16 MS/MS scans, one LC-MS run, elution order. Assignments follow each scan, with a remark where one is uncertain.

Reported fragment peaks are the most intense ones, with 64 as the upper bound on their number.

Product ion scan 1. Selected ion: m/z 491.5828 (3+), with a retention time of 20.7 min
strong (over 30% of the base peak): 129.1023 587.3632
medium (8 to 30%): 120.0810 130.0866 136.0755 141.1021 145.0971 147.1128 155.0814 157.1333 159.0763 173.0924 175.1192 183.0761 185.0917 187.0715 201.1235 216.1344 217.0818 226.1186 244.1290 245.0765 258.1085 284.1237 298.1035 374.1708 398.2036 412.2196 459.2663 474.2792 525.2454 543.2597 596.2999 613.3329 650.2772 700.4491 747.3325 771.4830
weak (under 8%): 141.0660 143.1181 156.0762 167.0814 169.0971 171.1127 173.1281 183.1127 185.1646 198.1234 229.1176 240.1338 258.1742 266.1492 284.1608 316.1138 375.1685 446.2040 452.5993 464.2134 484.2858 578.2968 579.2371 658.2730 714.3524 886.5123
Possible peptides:
1. EADEAADAIINGRK | 0.99
Monoisotopic mass: 1471.7267 Da | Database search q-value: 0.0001
Peak labels: 147.1128 = y1 | 474.2792 = y4 | 587.3632 = y5 | 700.4491 = y6 | 771.4830 = y7 | 886.5123 = y8 | 316.1138 = b3 | 129.1023 = y1-H2O | 130.0866 = y1-NH3 | 183.0761 = b2-H2O | 298.1035 = b3-H2O | 173.0924 = a2

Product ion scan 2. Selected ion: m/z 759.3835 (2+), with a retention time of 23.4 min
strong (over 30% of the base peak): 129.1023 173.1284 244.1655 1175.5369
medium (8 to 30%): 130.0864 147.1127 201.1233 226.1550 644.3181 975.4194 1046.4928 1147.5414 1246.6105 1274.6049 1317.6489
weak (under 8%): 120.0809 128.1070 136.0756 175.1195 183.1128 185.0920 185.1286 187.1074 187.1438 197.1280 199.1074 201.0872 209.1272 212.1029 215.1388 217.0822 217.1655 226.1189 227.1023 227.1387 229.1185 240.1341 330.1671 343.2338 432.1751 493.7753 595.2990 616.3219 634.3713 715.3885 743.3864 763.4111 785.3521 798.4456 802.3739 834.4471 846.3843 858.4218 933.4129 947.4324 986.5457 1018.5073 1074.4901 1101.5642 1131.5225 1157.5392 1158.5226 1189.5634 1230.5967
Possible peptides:
1. TVTDDNRMLEVPK | 0.99
Monoisotopic mass: 1516.7555 Da | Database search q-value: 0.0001
Peak labels: 147.1127 = y1 | 244.1655 = y2 | 343.2338 = y3 | 986.5457 = y8 | 493.7753 = y8++ | 1101.5642 = y9 | 1317.6489 = y11 | 201.1233 = b2 | 802.3739 = b7 | 933.4129 = b8 | 1046.4928 = b9 | 1175.5369 = b10 | 1274.6049 = b11 | 129.1023 = y1-H2O | 130.0864 = y1-NH3 | 226.1550 = y2-H2O | 227.1387 = y2-NH3 | 183.1128 = b2-H2O | 173.1284 = a2 | 1147.5414 = a10 | 1246.6105 = a11 | 197.1280 = internal VP | 217.0822 = internal TD | 229.1185 = internal EV

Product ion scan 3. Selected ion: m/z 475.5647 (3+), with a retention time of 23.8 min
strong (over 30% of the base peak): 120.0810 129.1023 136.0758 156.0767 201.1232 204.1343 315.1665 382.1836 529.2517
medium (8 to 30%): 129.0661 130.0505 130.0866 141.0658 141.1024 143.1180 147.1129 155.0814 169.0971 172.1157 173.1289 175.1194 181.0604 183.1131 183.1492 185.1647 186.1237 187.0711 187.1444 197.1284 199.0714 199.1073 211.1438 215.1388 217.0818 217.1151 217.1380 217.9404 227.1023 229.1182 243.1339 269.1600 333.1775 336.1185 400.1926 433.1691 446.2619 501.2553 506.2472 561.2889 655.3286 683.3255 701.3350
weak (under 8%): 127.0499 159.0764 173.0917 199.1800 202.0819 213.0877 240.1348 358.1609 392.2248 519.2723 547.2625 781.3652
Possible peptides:
1. ENRFPGYDIEGK | 0.99
Monoisotopic mass: 1423.6732 Da | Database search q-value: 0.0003
Peak labels: 147.1129 = y1 | 204.1343 = y2 | 333.1775 = y3 | 446.2619 = y4 | 561.2889 = y5 | 781.3652 = y7 | 400.1926 = b3 | 547.2625 = b4 | 701.3350 = b6 | 129.1023 = y1-H2O | 130.0866 = y1-NH3 | 186.1237 = y2-H2O | 315.1665 = y3-H2O | 382.1836 = b3-H2O | 529.2517 = b4-H2O | 683.3255 = b6-H2O | 155.0814 = internal PG | 159.0764 = internal EG-CO | 187.0711 = internal EG | 201.1232 = internal DI-CO | 215.1388 = internal IE-CO | 229.1182 = internal DI | 243.1339 = internal IE | 336.1185 = internal GYD | 358.1609 = internal DIE | 433.1691 = internal PGYD | 120.0810 = F immonium | 136.0758 = Y immonium

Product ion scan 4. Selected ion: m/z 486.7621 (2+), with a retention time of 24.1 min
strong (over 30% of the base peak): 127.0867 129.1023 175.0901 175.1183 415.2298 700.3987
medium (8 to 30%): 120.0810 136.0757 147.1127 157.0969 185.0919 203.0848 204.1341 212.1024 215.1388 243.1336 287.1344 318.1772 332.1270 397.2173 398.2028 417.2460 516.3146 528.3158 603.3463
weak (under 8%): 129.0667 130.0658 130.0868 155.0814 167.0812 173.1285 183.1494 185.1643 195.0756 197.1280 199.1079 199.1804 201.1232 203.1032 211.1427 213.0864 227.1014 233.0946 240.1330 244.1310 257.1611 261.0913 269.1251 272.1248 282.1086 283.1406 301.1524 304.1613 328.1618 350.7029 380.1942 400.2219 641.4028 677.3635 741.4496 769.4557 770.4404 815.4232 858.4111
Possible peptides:
1. AMEIIPNGK | 0.99
Monoisotopic mass: 971.5110 Da | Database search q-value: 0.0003
Peak labels: 147.1127 = y1 | 204.1341 = y2 | 318.1772 = y3 | 415.2298 = y4 | 528.3158 = y5 | 641.4028 = y6 | 770.4404 = y7 | 203.0848 = b2 | 332.1270 = b3 | 129.1023 = y1-H2O | 130.0868 = y1-NH3 | 301.1524 = y3-NH3 | 397.2173 = y4-H2O | 398.2028 = y4-NH3 | 175.0901 = a2 | 269.1251 = internal PNG

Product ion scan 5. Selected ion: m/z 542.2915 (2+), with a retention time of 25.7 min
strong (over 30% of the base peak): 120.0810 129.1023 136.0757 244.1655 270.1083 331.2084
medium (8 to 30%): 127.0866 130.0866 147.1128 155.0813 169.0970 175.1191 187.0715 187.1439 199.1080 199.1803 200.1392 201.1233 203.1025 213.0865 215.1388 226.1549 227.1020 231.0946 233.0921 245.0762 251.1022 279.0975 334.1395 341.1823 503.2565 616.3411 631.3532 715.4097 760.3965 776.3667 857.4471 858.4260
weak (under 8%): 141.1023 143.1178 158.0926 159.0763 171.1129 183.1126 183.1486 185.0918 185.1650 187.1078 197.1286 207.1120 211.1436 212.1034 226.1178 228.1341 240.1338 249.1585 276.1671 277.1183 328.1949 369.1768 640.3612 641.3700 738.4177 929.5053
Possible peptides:
1. GPDVVIGDGVR | 0.99
Monoisotopic mass: 1082.5720 Da | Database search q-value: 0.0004
Peak labels: 175.1191 = y1 | 331.2084 = y3 | 503.2565 = y5 | 616.3411 = y6 | 715.4097 = y7 | 929.5053 = y9 | 155.0813 = b2 | 270.1083 = b3 | 369.1768 = b4 | 158.0926 = y1-NH3 | 127.0866 = a2 | 341.1823 = a4

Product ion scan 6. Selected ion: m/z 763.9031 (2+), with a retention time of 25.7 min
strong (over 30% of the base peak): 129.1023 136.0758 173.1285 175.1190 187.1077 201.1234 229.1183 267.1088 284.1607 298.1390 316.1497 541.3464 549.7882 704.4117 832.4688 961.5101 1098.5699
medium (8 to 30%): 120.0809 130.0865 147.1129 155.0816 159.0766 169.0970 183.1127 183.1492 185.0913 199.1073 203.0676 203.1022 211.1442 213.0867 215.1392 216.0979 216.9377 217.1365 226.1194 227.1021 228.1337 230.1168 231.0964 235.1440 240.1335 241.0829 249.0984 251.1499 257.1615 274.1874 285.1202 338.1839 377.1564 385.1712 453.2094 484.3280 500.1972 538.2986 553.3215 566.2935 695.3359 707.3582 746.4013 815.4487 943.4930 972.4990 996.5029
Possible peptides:
1. IDSLHEQYGPIVR | 0.99
Monoisotopic mass: 1525.7889 Da | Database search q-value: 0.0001
Peak labels: 175.1190 = y1 | 274.1874 = y2 | 484.3280 = y4 | 541.3464 = y5 | 704.4117 = y6 | 832.4688 = y7 | 961.5101 = y8 | 1098.5699 = y9 | 549.7882 = y9++ | 707.3582 = y12++ | 229.1183 = b2 | 316.1497 = b3 | 566.2935 = b5 | 695.3359 = b6 | 257.1615 = y2-NH3 | 815.4487 = y7-NH3 | 943.4930 = y8-H2O | 298.1390 = b3-H2O | 201.1234 = a2 | 538.2986 = a5 | 155.0816 = internal GP | 183.1492 = internal PI-CO | 203.0676 = internal DS | 211.1442 = internal PI | 249.0984 = internal HE-H2O | 251.1499 = internal LH | 267.1088 = internal HE | 338.1839 = internal SLH | 453.2094 = internal DSLH | 136.0758 = Y immonium

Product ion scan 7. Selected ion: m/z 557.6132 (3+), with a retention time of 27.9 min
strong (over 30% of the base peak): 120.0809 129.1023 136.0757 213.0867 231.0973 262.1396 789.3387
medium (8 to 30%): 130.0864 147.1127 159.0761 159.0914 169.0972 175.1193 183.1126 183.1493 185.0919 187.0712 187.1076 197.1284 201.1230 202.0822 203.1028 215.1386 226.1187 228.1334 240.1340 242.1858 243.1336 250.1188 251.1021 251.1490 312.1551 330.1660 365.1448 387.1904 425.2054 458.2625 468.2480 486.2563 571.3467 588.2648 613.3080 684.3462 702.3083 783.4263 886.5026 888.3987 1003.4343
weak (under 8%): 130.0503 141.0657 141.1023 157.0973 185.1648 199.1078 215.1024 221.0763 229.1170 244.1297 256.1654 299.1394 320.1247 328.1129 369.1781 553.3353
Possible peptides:
1. IKTEVPDVSNYYDK | 0.99
Monoisotopic mass: 1669.8199 Da | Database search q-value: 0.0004
Peak labels: 147.1127 = y1 | 262.1396 = y2 | 425.2054 = y3 | 588.2648 = y4 | 702.3083 = y5 | 789.3387 = y6 | 1003.4343 = y8 | 242.1858 = b2 | 571.3467 = b5 | 783.4263 = b7 | 129.1023 = y1-H2O | 130.0864 = y1-NH3 | 244.1297 = y2-H2O | 553.3353 = b5-H2O | 312.1551 = internal VPD | 330.1660 = internal TEV | 365.1448 = internal SNY | 458.2625 = internal KTEV | 136.0757 = Y immonium

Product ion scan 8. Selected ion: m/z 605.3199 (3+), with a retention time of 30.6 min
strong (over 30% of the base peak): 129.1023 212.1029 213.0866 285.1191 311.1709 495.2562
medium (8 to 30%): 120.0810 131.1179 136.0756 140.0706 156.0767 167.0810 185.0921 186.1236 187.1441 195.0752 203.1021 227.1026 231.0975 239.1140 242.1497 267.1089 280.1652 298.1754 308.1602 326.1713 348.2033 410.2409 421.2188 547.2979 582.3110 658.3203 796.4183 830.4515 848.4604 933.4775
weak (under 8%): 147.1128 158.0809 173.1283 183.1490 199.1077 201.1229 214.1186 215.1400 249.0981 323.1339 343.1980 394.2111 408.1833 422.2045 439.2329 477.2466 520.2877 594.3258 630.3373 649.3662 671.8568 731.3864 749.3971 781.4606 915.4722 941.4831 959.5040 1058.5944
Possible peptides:
1. ETIQPNVVHTTVPIHE | 0.90
Monoisotopic mass: 1812.9370 Da | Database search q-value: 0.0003
Peak labels: 285.1191 = y2 | 495.2562 = y4 | 594.3258 = y5 | 796.4183 = y7 | 933.4775 = y8 | 671.8568 = y12++ | 231.0975 = b2 | 267.1089 = y2-H2O | 477.2466 = y4-H2O | 915.4722 = y8-H2O | 213.0866 = b2-H2O | 326.1713 = b3-H2O | 203.1021 = a2 | 280.1652 = internal TVP-H2O | 298.1754 = internal TVP | 311.1709 = internal PNV | 343.1980 = internal TIQ | 348.2033 = internal PIH | 410.2409 = internal PNVV | 439.2329 = internal QPNV | 547.2979 = internal PNVVH

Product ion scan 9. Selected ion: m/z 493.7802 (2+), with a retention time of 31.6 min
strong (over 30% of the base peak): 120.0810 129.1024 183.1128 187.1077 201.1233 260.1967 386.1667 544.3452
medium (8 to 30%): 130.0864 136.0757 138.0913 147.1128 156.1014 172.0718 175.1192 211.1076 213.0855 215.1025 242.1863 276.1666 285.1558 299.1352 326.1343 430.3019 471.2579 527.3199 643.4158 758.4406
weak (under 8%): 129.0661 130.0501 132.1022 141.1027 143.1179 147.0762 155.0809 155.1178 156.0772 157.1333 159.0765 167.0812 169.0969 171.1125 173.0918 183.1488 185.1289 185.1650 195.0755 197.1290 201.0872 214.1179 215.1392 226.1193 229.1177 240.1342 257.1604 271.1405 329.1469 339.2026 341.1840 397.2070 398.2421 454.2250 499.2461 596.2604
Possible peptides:
1. EVDVNGILK | 0.99
Monoisotopic mass: 985.5444 Da | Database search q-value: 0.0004
Peak labels: 147.1128 = y1 | 260.1967 = y2 | 430.3019 = y4 | 544.3452 = y5 | 643.4158 = y6 | 758.4406 = y7 | 229.1177 = b2 | 129.1024 = y1-H2O | 130.0864 = y1-NH3 | 242.1863 = y2-H2O | 527.3199 = y5-NH3 | 211.1076 = b2-H2O | 326.1343 = b3-H2O | 201.1233 = a2 | 271.1405 = internal VNG | 285.1558 = internal NGI | 329.1469 = internal DVN | 386.1667 = internal DVNG | 398.2421 = internal NGIL

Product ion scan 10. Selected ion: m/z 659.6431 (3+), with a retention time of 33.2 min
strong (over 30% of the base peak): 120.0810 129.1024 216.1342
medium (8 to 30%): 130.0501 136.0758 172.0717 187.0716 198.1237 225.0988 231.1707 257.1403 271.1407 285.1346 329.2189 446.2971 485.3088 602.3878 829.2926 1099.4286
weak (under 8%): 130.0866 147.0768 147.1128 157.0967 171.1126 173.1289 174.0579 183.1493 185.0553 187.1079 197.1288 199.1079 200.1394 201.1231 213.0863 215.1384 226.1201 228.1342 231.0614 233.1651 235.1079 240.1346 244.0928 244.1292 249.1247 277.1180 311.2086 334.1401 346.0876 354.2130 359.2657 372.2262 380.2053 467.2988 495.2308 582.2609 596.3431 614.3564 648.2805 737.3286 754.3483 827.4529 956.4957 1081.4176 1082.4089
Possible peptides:
1. NGVSHSTADDDFEGVSKIV | 0.99
Monoisotopic mass: 1975.9123 Da | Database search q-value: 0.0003
Peak labels: 231.1707 = y2 | 359.2657 = y3 | 446.2971 = y4 | 602.3878 = y6 | 172.0717 = b2 | 271.1407 = b3 | 495.2308 = b5 | 582.2609 = b6 | 754.3483 = b8 | 1099.4286 = b11 | 215.1384 = y4-NH3++ | 737.3286 = b8-NH3 | 1081.4176 = b11-H2O | 1082.4089 = b11-NH3 | 226.1201 = internal GVS-H2O | 244.1292 = internal GVS | 311.2086 = internal SKI-H2O | 329.2189 = internal SKI | 334.1401 = internal FEG | 346.0876 = internal DDD | 372.2262 = internal GVSK | 120.0810 = F immonium

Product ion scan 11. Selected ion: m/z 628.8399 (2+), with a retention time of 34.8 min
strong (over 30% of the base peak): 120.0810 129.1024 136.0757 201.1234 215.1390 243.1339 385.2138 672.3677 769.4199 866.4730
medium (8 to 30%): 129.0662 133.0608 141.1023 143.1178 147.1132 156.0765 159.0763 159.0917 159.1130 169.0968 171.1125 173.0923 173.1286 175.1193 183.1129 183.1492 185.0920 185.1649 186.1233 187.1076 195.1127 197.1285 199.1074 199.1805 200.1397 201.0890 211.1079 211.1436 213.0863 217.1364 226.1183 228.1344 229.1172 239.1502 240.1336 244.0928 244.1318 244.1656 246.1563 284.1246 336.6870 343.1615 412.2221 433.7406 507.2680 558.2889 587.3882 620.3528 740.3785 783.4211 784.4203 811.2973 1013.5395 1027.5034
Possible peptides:
1. IEFPPPTVEAR via the M+1 peak | 0.99
Monoisotopic mass: 1254.6608 Da
Peak labels: 175.1193 = y1 | 246.1563 = y2 | 672.3677 = y6 | 336.6870 = y6++ | 769.4199 = y7 | 385.2138 = y7++ | 866.4730 = y8 | 433.7406 = y8++ | 1013.5395 = y9 | 243.1339 = b2 | 558.2889 = y5-NH3 | 215.1390 = a2 | 120.0810 = F immonium

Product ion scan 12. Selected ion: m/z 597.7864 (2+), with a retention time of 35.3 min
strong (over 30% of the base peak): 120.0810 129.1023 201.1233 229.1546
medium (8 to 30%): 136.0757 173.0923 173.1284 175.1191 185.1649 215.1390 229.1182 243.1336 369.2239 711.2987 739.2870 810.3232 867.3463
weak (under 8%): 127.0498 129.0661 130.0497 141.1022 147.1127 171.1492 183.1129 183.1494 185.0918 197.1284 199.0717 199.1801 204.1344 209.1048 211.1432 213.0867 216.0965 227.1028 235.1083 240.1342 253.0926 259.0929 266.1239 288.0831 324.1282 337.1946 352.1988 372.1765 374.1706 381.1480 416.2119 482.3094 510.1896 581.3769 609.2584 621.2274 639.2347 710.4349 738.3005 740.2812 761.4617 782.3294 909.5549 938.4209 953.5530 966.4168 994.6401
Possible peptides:
1. DLEEDHAGVPL | 0.98
Monoisotopic mass: 1193.5564 Da | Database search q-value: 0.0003
Peak labels: 229.1546 = y2 | 229.1182 = b2 | 739.2870 = b6 | 810.3232 = b7 | 867.3463 = b8 | 966.4168 = b9 | 211.1432 = y2-H2O | 201.1233 = a2 | 711.2987 = a6 | 782.3294 = a7 | 938.4209 = a9 | 266.1239 = internal HAG | 324.1282 = internal DHA | 372.1765 = internal LEE

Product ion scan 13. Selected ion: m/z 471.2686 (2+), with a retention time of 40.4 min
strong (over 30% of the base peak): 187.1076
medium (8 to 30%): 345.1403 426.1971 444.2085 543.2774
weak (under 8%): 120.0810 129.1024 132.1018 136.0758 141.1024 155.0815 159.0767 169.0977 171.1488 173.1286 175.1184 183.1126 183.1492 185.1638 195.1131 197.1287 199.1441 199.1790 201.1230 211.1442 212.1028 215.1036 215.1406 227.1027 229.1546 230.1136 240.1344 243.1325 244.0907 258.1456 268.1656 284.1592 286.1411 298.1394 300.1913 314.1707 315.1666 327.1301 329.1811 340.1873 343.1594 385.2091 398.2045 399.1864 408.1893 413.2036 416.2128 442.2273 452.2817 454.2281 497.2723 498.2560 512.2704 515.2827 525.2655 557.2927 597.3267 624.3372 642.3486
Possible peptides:
1. ELNLSVGPI | 0.45
Peak labels: 132.1018 = y1 | 229.1546 = y2 | 243.1325 = b2 | 557.2927 = b5 | 211.1442 = y2-H2O | 268.1656 = y3-H2O | 215.1406 = a2 | 329.1811 = a3

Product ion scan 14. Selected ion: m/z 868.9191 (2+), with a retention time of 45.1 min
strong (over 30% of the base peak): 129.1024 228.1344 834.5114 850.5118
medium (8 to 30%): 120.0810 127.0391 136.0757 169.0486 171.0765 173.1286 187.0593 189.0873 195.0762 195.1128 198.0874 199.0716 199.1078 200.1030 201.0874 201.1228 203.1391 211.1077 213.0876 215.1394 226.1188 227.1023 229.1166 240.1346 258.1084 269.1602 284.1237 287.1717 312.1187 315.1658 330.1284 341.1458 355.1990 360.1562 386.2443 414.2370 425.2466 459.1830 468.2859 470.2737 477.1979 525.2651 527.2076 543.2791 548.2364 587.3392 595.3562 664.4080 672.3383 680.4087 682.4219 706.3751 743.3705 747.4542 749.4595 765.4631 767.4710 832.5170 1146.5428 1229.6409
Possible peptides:
1. GTGVVEFAQAADAETSIA | 0.90
Monoisotopic mass: 1735.8265 Da | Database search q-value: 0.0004
Peak labels: 203.1391 = y2 | 315.1658 = b4 | 414.2370 = b5 | 543.2791 = b6 | 1146.5428 = b12 | 198.0874 = b3-H2O | 525.2651 = b6-H2O | 672.3383 = b7-H2O | 743.3705 = b8-H2O | 287.1717 = a4 | 120.0810 = F immonium

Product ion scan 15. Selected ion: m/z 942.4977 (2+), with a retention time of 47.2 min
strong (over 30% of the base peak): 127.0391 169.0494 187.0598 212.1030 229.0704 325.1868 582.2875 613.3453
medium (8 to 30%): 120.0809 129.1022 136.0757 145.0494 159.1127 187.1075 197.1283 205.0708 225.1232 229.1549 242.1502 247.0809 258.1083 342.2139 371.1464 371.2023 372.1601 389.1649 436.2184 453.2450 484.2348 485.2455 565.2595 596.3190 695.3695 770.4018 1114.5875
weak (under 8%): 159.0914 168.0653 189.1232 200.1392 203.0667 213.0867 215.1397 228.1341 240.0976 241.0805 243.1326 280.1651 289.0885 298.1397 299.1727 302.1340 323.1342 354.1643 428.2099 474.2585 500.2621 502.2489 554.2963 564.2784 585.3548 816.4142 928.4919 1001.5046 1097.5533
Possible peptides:
1. SVDSIKWNALPNLQEIG | 0.90
Monoisotopic mass: 1882.9789 Da | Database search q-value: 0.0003
Peak labels: 189.1232 = y2 | 770.4018 = y7 | 187.1075 = b2 | 302.1340 = b3 | 389.1649 = b4 | 502.2489 = b5 | 1001.5046 = b9 | 1114.5875 = b10 | 428.2099 = y4-H2O | 484.2348 = b5-H2O | 1097.5533 = b10-NH3 | 159.1127 = a2 | 474.2585 = a5 | 159.0914 = W immonium

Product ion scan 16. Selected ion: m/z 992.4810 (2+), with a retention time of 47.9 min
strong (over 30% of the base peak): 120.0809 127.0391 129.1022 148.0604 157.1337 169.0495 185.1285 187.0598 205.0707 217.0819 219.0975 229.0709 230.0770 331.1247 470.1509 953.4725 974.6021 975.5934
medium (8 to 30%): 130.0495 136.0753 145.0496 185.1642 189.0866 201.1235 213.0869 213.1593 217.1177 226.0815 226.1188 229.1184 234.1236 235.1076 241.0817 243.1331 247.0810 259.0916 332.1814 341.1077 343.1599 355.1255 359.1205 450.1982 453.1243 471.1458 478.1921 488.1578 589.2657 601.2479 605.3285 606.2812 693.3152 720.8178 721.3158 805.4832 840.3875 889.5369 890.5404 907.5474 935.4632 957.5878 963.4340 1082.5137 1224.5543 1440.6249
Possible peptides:
1. TDNFKSFIEENDLVLAE | 0.99
Monoisotopic mass: 1982.9473 Da | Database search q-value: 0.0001
Peak labels: 148.0604 = y1 | 219.0975 = y2 | 332.1814 = y3 | 217.0819 = b2 | 331.1247 = b3 | 478.1921 = b4 | 693.3152 = b6 | 840.3875 = b7 | 953.4725 = b8 | 1082.5137 = b9 | 1440.6249 = b12 | 720.8178 = b12++ | 130.0495 = y1-H2O | 589.2657 = b5-NH3 | 935.4632 = b8-H2O | 189.0866 = a2 | 450.1982 = a4 | 341.1077 = internal END-H2O | 343.1599 = internal NDL | 359.1205 = internal END | 120.0809 = F immonium | 721.3158 = b12++ M+1

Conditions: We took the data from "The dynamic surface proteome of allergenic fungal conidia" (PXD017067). The study profiles surface-exposed and secreted proteins of allergenic fungal conidia by trypsin shaving, comparing the Aspergillus fumigatus surface proteome across growth temperatures and germination stages, and extends the comparison to Alternaria alternata, Penicillium rubens and Cladosporium herbarum. Recorded for this sample: organism: Alternaria alternata; material: resting conidia. Enzyme: trypsin. Mass spectrometer used: Q Exactive.